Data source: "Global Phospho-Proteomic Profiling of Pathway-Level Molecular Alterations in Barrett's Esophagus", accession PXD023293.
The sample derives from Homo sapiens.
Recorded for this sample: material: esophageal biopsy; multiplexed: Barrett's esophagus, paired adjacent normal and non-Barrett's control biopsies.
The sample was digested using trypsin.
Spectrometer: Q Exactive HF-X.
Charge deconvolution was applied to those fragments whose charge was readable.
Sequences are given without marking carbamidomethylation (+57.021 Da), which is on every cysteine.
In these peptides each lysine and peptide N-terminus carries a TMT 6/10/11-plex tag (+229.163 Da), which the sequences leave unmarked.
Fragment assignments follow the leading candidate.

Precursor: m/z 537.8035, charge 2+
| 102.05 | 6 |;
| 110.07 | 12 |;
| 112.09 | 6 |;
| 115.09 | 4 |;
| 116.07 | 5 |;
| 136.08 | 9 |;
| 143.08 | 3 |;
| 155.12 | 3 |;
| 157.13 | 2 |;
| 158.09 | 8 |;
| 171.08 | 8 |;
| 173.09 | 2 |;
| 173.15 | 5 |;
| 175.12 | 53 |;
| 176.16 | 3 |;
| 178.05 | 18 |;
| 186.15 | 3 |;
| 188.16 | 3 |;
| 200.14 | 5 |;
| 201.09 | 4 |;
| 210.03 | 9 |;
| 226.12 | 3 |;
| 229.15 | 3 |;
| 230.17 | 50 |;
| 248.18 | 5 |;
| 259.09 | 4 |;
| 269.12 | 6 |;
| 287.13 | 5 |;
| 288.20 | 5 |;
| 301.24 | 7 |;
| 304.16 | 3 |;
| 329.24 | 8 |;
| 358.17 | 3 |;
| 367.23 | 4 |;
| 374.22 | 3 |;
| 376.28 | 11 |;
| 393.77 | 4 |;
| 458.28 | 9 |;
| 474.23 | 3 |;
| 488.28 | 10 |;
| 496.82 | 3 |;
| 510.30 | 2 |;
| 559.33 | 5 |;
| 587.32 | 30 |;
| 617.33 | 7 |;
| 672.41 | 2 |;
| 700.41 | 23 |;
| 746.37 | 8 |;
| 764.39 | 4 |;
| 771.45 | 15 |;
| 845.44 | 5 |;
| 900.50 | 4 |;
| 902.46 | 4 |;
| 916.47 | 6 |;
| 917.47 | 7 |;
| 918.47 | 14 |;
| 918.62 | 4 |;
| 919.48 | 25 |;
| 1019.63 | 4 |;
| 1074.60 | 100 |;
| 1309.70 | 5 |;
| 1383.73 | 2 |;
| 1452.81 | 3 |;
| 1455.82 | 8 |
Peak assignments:
ion	m/z
y(1)	175.12
y(2)	304.16
y(4)	488.28
y(5)	617.33
y(6)	746.37
b(1)	329.24
b(2)	458.28
b(3)	587.32
b(4)	700.41
b(5)	771.45
y(1)-NH3	158.09
y(2)-NH3	287.13
y(3)-NH3	358.17
a(1)	301.24
a(3)	559.33
a(4)	672.41
prec	1074.60
imm. E	102.05
imm. R-NH3	112.09
intact tag	230.17
Top candidate: VEELAER
How sure: 0.99
Calculated mass: 1073.5920 Da
Mass error: +0.4 ppm
Source protein: Protein KHNYN (KHNYN, O15037)
Organism: Homo sapiens
Measured neutral mass: 1073.592 Da
Residues whose order the peaks leave open: none